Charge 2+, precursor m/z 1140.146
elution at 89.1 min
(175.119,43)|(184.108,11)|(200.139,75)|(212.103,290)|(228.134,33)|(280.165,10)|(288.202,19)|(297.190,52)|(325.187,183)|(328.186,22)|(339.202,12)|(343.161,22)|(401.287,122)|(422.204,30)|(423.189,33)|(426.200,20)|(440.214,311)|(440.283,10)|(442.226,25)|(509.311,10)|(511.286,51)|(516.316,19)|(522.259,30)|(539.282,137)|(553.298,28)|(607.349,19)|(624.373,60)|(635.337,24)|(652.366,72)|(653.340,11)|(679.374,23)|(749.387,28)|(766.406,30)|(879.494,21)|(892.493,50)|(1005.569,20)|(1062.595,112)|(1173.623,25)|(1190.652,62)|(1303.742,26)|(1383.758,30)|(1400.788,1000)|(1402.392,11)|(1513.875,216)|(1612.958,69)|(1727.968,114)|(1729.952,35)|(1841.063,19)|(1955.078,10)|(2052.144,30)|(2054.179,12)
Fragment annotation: 175.12: y1, 288.20: y2, 401.29: y3, 516.32: y4, 679.37: y5, 892.49: y7, 1005.57: y8, 1062.60: y9, 1190.65: y10, 1303.74: y11, 652.37: y11++, 1400.79: y12, 1513.88: y13, 1612.96: y14, 1727.97: y15, 1841.06: y16, 1955.08: y17, 2052.14: y18, 228.13: b2, 325.19: b3, 766.41: b7, 879.49: b8, 1173.62: y10-NH3, 1383.76: y12-NH3, 422.20: b4-NH3, 749.39: b7-NH3, 200.14: a2, 297.19: a3, 184.11: int(PN-CO), 212.10: int(PN), 328.19: int(IDV), 339.20: int(PIQ), 343.16: int(NID), 440.21: int(PNID), 442.23: int(NIDV), 509.31: int(PIQGI), 539.28: int(PNIDV)
Proposed peptide: NIPNIDVLPIQGINVYDILR - 99%
PTMs: none; Theoretical neutral mass: 2278.2685 Da; Matched intensity: 91%; Bond coverage: 17 of 19; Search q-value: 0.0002; Protein: Large ribosomal subunit protein uL4 (rplD, A0A1I7NCW4); Protein positions: 168-187; Observed mass: 2278.277 Da

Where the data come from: Organism: Hyphomicrobium sp. MC8b. Recorded for this sample: strain: MC8b; material: cells; medium: mineral minimal medium; time: exponential phase; genome: PRJEB40967. The proteins underwent trypsin digestion. Analysis was carried out on Q Exactive HF.